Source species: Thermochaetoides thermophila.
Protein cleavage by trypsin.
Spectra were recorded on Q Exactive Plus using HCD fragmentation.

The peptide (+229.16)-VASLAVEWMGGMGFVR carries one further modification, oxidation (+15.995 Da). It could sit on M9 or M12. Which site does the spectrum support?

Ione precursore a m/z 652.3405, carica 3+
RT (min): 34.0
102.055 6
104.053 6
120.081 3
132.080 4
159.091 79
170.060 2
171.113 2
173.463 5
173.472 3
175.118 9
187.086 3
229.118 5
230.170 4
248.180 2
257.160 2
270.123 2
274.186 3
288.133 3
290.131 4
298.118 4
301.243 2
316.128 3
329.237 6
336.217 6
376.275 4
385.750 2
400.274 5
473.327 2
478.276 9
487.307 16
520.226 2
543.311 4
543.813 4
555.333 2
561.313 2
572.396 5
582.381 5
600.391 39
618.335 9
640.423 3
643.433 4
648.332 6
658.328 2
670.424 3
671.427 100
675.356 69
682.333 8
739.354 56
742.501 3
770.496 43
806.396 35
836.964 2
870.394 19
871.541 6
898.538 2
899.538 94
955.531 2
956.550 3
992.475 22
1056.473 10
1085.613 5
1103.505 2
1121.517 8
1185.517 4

Ion evidence (y6 at 682.333 and y7 at 739.354) fits M12, not M9. The modification is located at M12, i.e. (+229.16)-VASLAVEWMGGM(+15.99)GFVR.

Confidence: 0.99
Fragment matches: 102.055 = imm(E), 104.053 = imm(M), 120.081 = imm(F), 159.091 = imm(W), 171.113 = int AV, 175.118 = y1, 229.118 = int VE, 230.170 = intact tag, 257.160 = y2-NH3, 274.186 = y2, 288.133 = int EW-CO, 298.118 = int EW-H2O, 301.243 = a1, 316.128 = int EW, 329.237 = b1, 400.274 = b2, 478.276 = y4, 487.307 = b3, 520.226 = y9-NH3^2, 561.313 = y5-CH4SO, 572.396 = a4, 582.381 = b4-H2O, 600.391 = b4, 618.335 = y6-CH4SO, 643.433 = a5, 671.427 = b5, 675.356 = y7-CH4SO, 682.333 = y6, 739.354 = y7, 742.501 = a6, 770.496 = b6, 806.396 = y8-CH4SO, 870.394 = y8, 871.541 = a7, 899.538 = b7, 992.475 = y9-CH4SO, 1056.473 = y9, 1085.613 = b8, 1121.517 = y10-CH4SO, 1185.517 = y10